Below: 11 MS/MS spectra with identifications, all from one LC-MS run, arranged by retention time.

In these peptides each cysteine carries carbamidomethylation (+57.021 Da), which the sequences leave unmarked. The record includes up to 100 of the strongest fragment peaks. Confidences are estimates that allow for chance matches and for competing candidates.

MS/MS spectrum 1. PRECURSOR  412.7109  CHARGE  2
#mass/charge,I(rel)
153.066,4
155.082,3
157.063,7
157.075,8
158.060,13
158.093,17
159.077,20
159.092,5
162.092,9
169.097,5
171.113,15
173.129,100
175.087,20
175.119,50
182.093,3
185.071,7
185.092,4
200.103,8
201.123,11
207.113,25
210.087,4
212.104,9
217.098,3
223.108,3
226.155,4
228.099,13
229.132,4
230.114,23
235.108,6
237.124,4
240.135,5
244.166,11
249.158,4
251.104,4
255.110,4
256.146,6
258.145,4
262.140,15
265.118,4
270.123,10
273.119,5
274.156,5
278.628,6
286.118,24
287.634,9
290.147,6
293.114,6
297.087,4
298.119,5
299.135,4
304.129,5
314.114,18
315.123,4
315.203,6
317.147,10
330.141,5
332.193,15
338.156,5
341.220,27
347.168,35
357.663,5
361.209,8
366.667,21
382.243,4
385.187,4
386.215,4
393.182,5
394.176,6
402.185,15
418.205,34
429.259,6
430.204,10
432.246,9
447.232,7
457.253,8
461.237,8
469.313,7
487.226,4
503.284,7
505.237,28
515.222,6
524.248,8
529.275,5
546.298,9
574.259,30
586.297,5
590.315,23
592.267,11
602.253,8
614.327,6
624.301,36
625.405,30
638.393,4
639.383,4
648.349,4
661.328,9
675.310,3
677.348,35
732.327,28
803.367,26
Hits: {"FSSAAVDK": "high"}
Assignments:
262.140	y(2)
361.209	y(3)
432.246	y(4)
503.284	y(5)
590.315	y(6)
677.348	y(7)
235.108	b(2)
393.182	b(4)
217.098	b(2)-H2O
304.129	b(3)-H2O
207.113	a(2)

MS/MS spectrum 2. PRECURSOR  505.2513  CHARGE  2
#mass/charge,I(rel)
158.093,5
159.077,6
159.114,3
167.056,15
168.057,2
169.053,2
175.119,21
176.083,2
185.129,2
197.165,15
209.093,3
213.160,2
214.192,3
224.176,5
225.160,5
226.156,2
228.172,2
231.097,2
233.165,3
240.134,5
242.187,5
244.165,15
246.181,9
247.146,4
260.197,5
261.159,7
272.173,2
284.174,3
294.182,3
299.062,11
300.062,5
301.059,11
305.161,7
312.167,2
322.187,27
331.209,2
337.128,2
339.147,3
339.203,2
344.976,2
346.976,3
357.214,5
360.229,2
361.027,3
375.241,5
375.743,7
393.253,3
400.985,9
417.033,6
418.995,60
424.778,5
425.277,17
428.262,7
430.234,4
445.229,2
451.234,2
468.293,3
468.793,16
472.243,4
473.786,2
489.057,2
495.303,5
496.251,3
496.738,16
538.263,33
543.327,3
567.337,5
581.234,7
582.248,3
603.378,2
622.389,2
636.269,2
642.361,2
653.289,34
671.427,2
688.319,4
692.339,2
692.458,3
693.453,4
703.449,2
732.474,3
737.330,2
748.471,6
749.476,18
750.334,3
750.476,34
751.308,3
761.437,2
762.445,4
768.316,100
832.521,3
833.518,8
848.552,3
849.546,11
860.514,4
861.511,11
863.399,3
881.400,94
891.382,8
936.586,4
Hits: {"KLDDSEFR": "very high"}
Assignments:
175.119	y(1)
322.187	y(2)
451.234	y(3)
538.263	y(4)
653.289	y(5)
768.316	y(6)
881.400	y(7)
242.187	b(2)
357.214	b(3)
472.243	b(4)
688.319	b(6)
158.093	y(1)-NH3
305.161	y(2)-NH3
636.269	y(5)-NH3
224.176	b(2)-H2O
225.160	b(2)-NH3
339.203	b(3)-H2O
214.192	a(2)
496.251	p-H2O++
496.738	p-NH3++

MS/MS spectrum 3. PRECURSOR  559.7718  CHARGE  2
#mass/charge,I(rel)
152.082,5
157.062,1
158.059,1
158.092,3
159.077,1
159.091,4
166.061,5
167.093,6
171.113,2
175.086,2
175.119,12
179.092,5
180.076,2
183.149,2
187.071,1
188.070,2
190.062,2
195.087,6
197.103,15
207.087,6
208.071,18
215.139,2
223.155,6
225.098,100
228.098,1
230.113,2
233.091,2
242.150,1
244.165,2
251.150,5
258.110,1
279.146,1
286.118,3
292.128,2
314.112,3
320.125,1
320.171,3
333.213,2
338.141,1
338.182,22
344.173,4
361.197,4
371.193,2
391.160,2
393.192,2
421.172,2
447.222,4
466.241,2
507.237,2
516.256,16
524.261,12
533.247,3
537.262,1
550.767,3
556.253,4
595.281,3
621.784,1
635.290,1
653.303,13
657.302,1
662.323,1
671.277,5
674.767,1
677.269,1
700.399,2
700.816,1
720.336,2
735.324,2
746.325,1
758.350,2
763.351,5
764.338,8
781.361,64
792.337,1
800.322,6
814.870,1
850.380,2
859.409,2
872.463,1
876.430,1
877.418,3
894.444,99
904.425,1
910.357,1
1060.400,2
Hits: {"SHIQEYWR": "very high"}
Assignments:
175.119	y(1)
361.197	y(2)
524.261	y(3)
653.303	y(4)
781.361	y(5)
894.444	y(6)
516.256	y(7)++
225.098	b(2)
338.182	b(3)
466.241	b(4)
595.281	b(5)
758.350	b(6)
158.092	y(1)-NH3
344.173	y(2)-NH3
507.237	y(3)-NH3
635.290	y(4)-H2O
763.351	y(5)-H2O
764.338	y(5)-NH3
876.430	y(6)-H2O
877.418	y(6)-NH3
207.087	b(2)-H2O
320.171	b(3)-H2O
197.103	a(2)
550.767	p-H2O++
223.155	int(HI-CO)
230.113	int(QE-CO)
242.150	int(IQ)
251.150	int(HI)
258.110	int(QE)
371.193	int(IQE)
421.172	int(QEY)
159.091	imm W

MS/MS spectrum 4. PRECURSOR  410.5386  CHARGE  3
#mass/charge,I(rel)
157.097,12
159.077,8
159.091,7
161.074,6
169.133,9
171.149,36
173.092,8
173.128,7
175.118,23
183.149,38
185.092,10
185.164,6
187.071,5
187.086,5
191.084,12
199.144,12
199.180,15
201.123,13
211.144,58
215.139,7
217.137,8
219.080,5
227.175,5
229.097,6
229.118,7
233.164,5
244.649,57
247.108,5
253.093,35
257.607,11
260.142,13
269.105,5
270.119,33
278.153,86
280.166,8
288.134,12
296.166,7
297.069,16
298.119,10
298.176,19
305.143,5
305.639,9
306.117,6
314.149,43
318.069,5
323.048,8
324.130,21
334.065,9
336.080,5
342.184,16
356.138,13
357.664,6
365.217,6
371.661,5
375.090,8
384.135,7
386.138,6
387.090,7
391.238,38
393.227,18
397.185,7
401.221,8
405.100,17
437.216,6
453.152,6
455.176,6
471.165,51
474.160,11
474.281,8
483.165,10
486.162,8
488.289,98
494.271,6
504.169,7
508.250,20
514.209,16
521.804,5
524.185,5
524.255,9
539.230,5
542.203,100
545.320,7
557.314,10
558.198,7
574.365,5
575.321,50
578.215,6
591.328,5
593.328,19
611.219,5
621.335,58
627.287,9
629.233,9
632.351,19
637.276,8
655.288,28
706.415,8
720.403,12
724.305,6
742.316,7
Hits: {"SMHDALSPLMK": "very high"}
Assignments:
278.153	y(2)
391.238	y(3)
488.289	y(4)
244.649	y(4)++
575.321	y(5)
219.080	b(2)
356.138	b(3)
471.165	b(4)
542.203	b(5)
655.288	b(6)
742.316	b(7)
371.661	b(7)++
260.142	y(2)-H2O
557.314	y(5)-H2O
453.152	b(4)-H2O
637.276	b(6)-H2O
724.305	b(7)-H2O
191.084	a(2)
514.209	a(5)
627.287	a(6)
280.166	int(LSP-H2O)
298.176	int(LSP)
324.130	int(HDA)
342.184	int(PLM)
384.135	int(MHD)
437.216	int(HDAL)

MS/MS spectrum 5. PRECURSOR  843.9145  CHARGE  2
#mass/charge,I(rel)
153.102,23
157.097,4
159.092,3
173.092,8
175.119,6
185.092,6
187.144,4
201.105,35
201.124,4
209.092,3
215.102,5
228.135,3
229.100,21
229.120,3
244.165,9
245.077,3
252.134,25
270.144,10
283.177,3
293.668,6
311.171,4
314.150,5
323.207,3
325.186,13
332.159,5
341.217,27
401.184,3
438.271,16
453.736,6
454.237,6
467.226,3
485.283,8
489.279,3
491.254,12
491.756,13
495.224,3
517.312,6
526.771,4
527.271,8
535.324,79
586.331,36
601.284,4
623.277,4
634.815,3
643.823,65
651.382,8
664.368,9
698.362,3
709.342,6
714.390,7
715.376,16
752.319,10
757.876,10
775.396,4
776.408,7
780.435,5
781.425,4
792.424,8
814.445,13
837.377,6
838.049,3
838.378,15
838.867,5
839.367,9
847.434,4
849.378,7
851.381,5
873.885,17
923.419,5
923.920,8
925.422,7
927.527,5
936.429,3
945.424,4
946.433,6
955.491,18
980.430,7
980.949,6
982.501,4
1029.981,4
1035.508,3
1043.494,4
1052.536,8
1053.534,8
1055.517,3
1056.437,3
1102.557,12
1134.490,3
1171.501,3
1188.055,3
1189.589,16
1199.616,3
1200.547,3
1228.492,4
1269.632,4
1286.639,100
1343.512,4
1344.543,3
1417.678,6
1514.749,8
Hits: {"ATPMPSFYQEPPPPK": "very high"}
Assignments:
244.165	y(2)
341.217	y(3)
438.271	y(4)
535.324	y(5)
664.368	y(6)
792.424	y(7)
955.491	y(8)
1102.557	y(9)
1189.589	y(10)
1286.639	y(11)
643.823	y(11)++
1417.678	y(12)
709.342	y(12)++
1514.749	y(13)
757.876	y(13)++
173.092	b(2)
270.144	b(3)
401.184	b(4)
323.207	y(3)-H2O
775.396	y(7)-NH3
634.815	y(11)-H2O++
252.134	b(3)-H2O
1134.490	b(10)-H2O
157.097	int(PS-CO)
185.092	int(PS)
201.105	int(PM-CO)
229.100	int(PM)
314.150	int(PSF-H2O)
332.159	int(PSF)
495.224	int(PSFY)
752.319	int(PSFYQE)

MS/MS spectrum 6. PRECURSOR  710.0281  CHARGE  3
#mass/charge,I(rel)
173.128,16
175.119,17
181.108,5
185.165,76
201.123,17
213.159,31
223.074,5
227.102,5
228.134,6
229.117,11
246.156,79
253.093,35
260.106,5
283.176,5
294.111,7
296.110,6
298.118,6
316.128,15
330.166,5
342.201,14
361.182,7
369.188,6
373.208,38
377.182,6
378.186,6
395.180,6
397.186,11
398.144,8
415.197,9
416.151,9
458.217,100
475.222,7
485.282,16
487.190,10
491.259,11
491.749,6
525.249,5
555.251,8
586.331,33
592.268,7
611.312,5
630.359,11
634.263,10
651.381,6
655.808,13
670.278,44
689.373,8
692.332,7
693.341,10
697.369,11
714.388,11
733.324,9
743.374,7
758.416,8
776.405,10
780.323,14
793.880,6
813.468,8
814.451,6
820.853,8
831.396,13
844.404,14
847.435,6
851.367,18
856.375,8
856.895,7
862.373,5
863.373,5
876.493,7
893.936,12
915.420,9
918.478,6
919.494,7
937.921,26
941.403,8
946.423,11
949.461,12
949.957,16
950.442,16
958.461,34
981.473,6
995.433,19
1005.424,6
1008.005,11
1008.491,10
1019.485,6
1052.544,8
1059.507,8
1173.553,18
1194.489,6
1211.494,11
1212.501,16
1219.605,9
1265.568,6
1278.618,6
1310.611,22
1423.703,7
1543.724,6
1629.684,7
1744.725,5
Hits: {"IVEVTYIHNLDGYTHPEK": "very high"}
Assignments:
373.208	y(3)
611.312	y(5)
831.396	y(7)
946.423	y(8)
1059.507	y(9)
1173.553	y(10)
1310.611	y(11)
655.808	y(11)++
1423.703	y(12)
793.880	y(13)++
844.404	y(14)++
893.936	y(15)++
958.461	y(16)++
213.159	b(2)
342.201	b(3)
949.461	y(16)-H2O++
1052.544	b(9)-NH3
185.165	a(2)
330.166	int(EVT)
949.957	y(16)-H2O++ iso1
Likely co-fragmented peptide: HDYAFVEFSDPRDADDAR (3+, m/z 709.31): y(1) 175.119, y(2) 246.156, b(2) 253.093, y(3) 361.182, b(4) 487.190, b(5) 634.263, b(6) 733.324, b(7) 862.373, y(8) 915.420, b(10) 1211.494

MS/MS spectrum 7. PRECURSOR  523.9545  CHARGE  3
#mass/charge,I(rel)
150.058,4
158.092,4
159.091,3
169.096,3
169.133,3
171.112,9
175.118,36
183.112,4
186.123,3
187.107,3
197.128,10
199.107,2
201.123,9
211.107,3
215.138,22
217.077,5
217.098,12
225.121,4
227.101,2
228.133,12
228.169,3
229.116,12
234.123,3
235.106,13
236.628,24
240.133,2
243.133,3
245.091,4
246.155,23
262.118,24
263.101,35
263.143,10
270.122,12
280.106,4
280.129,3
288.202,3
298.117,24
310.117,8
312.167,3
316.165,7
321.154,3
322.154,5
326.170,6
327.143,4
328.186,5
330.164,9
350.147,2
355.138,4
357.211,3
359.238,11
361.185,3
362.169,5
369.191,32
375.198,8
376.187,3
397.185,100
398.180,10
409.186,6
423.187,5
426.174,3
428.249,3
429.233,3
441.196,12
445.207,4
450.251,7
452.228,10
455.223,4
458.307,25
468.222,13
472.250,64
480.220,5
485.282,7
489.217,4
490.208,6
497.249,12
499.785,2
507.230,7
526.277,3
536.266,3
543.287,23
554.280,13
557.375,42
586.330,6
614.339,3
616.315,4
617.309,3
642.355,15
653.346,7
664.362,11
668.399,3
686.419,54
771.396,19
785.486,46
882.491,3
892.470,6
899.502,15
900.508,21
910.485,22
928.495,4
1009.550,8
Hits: {"ELTDLVKEVAPEAR": "very high"}
Assignments:
175.118	y(1)
246.155	y(2)
375.198	y(3)
472.250	y(4)
236.628	y(4)++
543.287	y(5)
642.355	y(6)
771.396	y(7)
450.251	y(8)++
499.785	y(9)++
664.362	y(12)++
243.133	b(2)
928.495	b(8)
158.092	y(1)-NH3
455.223	y(4)-NH3
263.143	y(5)-H2O++
225.121	b(2)-H2O
326.170	b(3)-H2O
441.196	b(4)-H2O
554.280	b(5)-H2O
653.346	b(6)-H2O
910.485	b(8)-H2O
1009.550	b(9)-H2O
215.138	a(2)
328.186	int(DLV)
330.164	int(LTD)
357.211	int(VKE)
428.249	int(KEVA)
429.233	int(TDLV)

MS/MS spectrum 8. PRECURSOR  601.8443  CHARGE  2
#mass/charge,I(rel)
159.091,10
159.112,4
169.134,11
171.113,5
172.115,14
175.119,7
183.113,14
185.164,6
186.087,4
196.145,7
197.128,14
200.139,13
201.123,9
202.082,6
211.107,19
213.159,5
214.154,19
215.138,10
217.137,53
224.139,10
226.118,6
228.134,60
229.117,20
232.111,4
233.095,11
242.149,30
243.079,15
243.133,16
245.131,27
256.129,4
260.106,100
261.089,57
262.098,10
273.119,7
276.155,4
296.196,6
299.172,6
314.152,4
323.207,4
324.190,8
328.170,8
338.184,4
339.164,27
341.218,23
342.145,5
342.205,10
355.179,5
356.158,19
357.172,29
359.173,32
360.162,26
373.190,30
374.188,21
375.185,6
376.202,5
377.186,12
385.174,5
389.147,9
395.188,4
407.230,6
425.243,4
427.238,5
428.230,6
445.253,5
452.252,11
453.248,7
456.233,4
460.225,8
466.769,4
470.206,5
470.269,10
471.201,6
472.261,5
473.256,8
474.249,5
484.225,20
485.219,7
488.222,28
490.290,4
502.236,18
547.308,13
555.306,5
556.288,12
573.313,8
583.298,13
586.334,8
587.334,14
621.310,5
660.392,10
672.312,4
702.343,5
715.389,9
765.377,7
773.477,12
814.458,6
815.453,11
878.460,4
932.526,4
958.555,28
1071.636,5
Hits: {"MLGQLLGTLEK": "high"}
Assignments:
276.155	y(2)
490.290	y(4)
547.308	y(5)
660.392	y(6)
773.477	y(7)
958.555	y(9)
1071.636	y(10)
245.131	b(2)
473.256	y(4)-NH3
217.137	a(2)

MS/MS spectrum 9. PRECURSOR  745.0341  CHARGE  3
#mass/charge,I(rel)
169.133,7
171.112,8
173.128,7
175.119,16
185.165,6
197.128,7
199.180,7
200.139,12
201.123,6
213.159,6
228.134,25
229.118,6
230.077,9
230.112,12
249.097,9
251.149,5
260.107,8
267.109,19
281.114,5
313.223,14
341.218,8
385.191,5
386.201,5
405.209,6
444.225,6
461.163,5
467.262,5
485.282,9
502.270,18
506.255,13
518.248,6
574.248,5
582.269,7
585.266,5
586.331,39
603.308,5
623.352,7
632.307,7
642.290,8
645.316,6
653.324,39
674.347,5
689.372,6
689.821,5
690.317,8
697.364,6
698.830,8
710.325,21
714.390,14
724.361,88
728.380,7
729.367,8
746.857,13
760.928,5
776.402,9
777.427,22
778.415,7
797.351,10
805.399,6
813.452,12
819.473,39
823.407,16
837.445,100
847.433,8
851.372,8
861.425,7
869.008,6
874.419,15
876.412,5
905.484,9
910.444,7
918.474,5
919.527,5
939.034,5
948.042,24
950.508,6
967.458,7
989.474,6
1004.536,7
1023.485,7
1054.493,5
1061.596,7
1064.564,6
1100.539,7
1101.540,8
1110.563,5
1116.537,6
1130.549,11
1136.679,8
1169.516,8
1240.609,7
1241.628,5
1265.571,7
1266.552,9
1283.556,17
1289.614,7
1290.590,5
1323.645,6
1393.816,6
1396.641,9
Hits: {"EHPFAQLSGSDNIIAFTTER": "very high"}
Assignments:
175.119	y(1)
405.209	y(3)
506.255	y(4)
653.324	y(5)
724.361	y(6)
837.445	y(7)
1064.564	y(9)
1323.645	y(12)
267.109	b(2)
582.269	b(5)
710.325	b(6)
823.407	b(7)
910.444	b(8)
967.458	b(9)
1054.493	b(10)
1169.516	b(11)
585.266	b(11)++
1283.556	b(12)
642.290	b(12)++
1396.641	b(13)
698.830	b(13)++
467.262	y(8)-NH3++
249.097	b(2)-H2O
805.399	b(7)-H2O
1265.571	b(12)-H2O
1266.552	b(12)-NH3
689.821	b(13)-H2O++
690.317	b(13)-NH3++
746.857	b(14)-NH3++
173.128	int(LS-CO)
200.139	int(NI-CO)
201.123	int(LS)
228.134	int(NI)
230.077	int(DN)
341.218	int(NII)
386.201	int(QLSG)
444.225	int(PFAQ)

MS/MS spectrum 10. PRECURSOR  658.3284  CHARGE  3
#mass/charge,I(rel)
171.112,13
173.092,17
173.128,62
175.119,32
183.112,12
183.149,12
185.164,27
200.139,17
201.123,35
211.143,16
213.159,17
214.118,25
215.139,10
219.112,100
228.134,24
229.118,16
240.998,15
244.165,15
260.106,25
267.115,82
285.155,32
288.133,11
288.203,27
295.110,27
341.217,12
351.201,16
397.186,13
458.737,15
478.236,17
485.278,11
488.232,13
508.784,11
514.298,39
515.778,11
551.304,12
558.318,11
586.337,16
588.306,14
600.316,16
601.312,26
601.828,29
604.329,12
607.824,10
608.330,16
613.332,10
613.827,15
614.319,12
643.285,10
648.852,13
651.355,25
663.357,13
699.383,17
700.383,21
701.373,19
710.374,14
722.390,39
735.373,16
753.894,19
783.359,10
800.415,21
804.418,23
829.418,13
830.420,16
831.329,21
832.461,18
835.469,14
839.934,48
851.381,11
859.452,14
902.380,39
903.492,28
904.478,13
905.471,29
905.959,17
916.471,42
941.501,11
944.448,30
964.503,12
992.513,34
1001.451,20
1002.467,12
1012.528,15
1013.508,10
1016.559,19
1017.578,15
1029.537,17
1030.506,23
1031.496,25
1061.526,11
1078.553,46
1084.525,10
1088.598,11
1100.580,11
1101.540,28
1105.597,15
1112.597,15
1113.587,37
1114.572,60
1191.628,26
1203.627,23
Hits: {"YMATSDLLNELNKEGFK": "very high"}
Assignments:
351.201	y(3)
608.330	y(5)
722.390	y(6)
835.469	y(7)
964.503	y(8)
1078.553	y(9)
1191.628	y(10)
710.374	y(12)++
753.894	y(13)++
804.418	y(14)++
839.934	y(15)++
905.471	y(16)++
295.110	b(2)
1061.526	y(9)-NH3
701.373	y(12)-H2O++
267.115	a(2)
341.217	int(LLN)

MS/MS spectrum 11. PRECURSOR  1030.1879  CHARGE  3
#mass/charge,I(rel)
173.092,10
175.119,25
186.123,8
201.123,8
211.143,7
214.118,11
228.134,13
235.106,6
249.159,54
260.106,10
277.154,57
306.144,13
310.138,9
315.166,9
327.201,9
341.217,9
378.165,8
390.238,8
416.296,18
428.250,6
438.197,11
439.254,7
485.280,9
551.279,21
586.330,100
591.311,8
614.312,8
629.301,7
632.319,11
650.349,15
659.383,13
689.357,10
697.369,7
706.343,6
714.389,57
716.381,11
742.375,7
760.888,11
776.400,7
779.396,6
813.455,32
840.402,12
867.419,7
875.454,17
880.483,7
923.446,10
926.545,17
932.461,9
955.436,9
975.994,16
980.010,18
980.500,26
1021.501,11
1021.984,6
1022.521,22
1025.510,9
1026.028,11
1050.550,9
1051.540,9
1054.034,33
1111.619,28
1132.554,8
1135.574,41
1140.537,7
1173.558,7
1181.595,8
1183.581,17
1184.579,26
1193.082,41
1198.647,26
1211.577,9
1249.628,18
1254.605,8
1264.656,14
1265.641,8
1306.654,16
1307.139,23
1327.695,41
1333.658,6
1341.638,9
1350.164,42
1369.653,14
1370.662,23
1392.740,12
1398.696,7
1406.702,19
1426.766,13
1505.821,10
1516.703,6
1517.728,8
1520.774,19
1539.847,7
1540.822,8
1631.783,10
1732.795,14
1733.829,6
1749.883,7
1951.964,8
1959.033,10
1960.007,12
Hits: {"LYISNLDYGVSNEDIKELFSEAGDLKR": "very high"}
Assignments:
175.119	y(1)
416.296	y(3)
659.383	y(6)
875.454	y(8)
1022.521	y(9)
1264.656	y(11)
1392.740	y(12)
1505.821	y(13)
1749.883	y(15)
932.461	y(16)++
975.994	y(17)++
1025.510	y(18)++
1054.034	y(19)++
1135.574	y(20)++
1193.082	y(21)++
1249.628	y(22)++
1306.654	y(23)++
1350.164	y(24)++
1406.702	y(25)++
277.154	b(2)
390.238	b(3)
591.311	b(5)
1184.579	y(21)-NH3++
1341.638	y(24)-NH3++
1021.501	b(9)-H2O
249.159	a(2)
315.166	int(ISN)
428.250	int(ISNL)

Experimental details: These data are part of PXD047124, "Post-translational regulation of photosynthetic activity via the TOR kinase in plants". organism=Nicotiana benthamiana. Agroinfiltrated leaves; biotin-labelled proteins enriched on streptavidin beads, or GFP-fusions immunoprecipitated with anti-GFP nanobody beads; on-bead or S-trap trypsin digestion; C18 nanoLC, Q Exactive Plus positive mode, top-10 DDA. Recorded for this sample: material: leaf; treatment: AZD-8055 (TOR inhibitor); dose: 10 µM. Protein cleavage by trypsin. Fragment ions were generated by HCD.